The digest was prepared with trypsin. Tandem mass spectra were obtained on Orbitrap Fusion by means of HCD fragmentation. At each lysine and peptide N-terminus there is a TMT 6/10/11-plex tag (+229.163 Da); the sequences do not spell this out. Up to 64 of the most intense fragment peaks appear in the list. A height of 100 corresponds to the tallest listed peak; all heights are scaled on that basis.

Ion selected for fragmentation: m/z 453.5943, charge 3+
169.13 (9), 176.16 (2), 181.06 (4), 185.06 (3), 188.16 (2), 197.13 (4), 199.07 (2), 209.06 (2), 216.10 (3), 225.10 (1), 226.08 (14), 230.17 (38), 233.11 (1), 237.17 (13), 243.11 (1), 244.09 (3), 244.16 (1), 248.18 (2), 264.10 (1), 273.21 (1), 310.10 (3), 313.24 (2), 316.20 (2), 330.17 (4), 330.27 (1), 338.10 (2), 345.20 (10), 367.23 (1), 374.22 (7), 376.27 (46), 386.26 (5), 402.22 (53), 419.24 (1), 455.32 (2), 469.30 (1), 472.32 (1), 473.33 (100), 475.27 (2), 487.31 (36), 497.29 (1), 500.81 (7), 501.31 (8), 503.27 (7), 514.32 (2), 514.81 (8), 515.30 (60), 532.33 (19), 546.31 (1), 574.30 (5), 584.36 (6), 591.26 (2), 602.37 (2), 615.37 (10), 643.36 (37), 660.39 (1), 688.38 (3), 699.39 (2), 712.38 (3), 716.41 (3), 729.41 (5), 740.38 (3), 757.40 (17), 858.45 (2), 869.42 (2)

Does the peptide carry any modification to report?
None.

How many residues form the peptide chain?
Residues: 8.

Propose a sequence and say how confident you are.
DGLQNEPK, 0.99

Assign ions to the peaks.
376.27 -> y1 +K; 473.33 -> y2 +P; 237.17 -> y2++; 602.37 -> y3 +E; 716.41 -> y4 +N; 345.20 -> b1 +D; 402.22 -> b2 +G; 515.30 -> b3 +L; 643.36 -> b4 +Q; 757.40 -> b5 +N; 455.32 -> y2-H2O; 584.36 -> y3-H2O; 699.39 -> y4-NH3; 497.29 -> b3-H2O; 740.38 -> b5-NH3; 869.42 -> b6-NH3; 374.22 -> a2; 487.31 -> a3; 615.37 -> a4; 729.41 -> a5; 216.10 -> internal NE-CO; 226.08 -> internal NE-H2O; 243.11 -> internal QN; 244.09 -> internal NE; 230.17 -> tag ion